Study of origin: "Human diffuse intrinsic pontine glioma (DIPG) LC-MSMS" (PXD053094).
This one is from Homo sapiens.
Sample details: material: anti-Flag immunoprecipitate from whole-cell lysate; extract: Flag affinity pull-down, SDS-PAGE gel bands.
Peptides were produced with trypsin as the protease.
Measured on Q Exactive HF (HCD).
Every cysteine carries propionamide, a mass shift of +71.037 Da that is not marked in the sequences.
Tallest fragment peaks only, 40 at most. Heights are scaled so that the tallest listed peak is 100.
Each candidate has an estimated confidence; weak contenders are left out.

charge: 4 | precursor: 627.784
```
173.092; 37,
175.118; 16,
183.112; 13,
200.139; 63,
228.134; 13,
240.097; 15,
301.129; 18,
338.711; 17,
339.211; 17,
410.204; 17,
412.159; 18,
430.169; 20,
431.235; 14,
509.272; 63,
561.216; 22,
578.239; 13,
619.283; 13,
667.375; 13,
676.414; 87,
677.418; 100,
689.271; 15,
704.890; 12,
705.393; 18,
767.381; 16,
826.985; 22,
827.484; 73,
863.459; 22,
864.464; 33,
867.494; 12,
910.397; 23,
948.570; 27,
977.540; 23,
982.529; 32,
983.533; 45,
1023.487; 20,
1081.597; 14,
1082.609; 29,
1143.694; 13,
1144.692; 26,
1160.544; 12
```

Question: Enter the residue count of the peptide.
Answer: Residues: 18.

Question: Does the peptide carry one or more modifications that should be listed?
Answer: No modifications to list.

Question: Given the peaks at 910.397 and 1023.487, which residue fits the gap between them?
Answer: The peaks are 113.090 apart, matching leucine or isoleucine (L/I) with residue mass 113.084.

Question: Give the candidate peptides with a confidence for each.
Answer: HYEMQQQQFQHLYQEWER (prob. 99%)

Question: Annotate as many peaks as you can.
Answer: y6 910.40, b4 561.22, y7 1023.49, b3 430.17, b2 301.13, b3-H2O 412.16, y1 175.12, b5 689.27, y4 619.28, y8 1160.54